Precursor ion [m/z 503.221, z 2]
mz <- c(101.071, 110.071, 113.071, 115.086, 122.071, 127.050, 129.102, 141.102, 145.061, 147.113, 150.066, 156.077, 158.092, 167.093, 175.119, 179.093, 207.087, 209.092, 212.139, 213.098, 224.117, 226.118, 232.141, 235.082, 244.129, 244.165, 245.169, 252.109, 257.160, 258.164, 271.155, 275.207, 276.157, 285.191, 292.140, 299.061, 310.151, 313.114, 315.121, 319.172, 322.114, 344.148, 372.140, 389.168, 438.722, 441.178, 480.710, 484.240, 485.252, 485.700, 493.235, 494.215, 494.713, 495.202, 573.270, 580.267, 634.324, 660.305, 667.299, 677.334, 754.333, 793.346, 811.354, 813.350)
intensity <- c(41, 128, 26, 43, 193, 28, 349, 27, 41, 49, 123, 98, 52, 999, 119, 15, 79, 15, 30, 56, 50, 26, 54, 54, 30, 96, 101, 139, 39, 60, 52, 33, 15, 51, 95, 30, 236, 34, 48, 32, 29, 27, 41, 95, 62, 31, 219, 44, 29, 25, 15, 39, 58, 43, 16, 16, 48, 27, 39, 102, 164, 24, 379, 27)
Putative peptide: H[Carbamidomethyl]GSSSGSSSR, probability 55%; alternatively [Carbamidomethyl]-HGSSSGSSSR, probability 35%
The doubt is over which residue is modified.
Protein: Hornerin (HRNR, Q86YZ3); Protein positions: 2149-2158; Taxon: Homo sapiens; Measured neutral mass: 1004.427 Da
Interpreted peaks under the best match: y1 175.119 | y5 493.235 | y6 580.267 | y7 667.299 | y8 754.333 | y9 811.354 | b2 252.109 | y1-NH3 158.092 | y9-H2O 793.346 | a1 167.093 | a2 224.117 | precursor-H2O++ 494.215 | internal GS-H2O 127.050 | internal GS 145.061 | Imm-H 110.071

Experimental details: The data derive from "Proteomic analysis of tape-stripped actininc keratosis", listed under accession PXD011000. Taxon: Homo sapiens. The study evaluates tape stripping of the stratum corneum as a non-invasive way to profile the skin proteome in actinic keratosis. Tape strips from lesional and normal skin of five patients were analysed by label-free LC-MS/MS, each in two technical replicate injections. Conditions of this sample: material: skin stratum corneum (tape strip); clinical group: normal skin. Proteins were digested with trypsin. The spectra come from Q Exactive, and fragmentation was by HCD.